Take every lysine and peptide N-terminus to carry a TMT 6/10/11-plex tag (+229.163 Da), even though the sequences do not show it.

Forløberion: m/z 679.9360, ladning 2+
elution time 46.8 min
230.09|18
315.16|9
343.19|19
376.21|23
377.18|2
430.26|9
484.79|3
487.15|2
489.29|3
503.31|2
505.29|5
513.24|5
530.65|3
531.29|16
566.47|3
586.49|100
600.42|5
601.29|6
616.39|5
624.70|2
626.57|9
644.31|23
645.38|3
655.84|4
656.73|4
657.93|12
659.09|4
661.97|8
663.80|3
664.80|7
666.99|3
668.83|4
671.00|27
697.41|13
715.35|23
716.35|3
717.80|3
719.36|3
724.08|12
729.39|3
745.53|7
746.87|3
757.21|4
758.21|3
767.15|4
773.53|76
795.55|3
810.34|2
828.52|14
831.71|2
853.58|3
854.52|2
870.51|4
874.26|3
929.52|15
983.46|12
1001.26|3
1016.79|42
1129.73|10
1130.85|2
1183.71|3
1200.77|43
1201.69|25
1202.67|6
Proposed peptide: LSTIEPLK [50%]; ISTLEPLK [50%]
The I/L forms fit the peaks equally well.
Measured neutral mass: 1357.857 Da
Fragment assignments for the first candidate: {"a(1)": 315.16, "b(1)": 343.19, "y(1)": 376.21, "y(1) 13C": 377.18, "b(2)": 430.26, "y(2)": 489.29, "a(3)": 503.31, "b(3)-H2O": 513.24, "b(3)": 531.29, "y(3)": 586.49, "a(4)": 616.39, "b(4)": 644.31, "b(4) 13C": 645.38, "parent-H2O 2+": 671.00, "y(4)-H2O": 697.41, "y(4)": 715.35, "y(4) 13C": 716.35, "b(5)": 773.53, "y(5)": 828.52, "b(6)": 870.51, "y(6)": 929.52, "b(7)": 983.46, "y(7)": 1016.79}

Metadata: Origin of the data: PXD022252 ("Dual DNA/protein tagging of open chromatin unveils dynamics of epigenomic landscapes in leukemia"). The biological material was derived from Homo sapiens. Recorded for this sample: material: nuclear lysate; extract: streptavidin enrichment of biotin-tagged chromatin proteins. Protein digestion was performed with trypsin. Acquisition: CID on LTQ Orbitrap. Fragment m/z values are accurate only to about 0.5.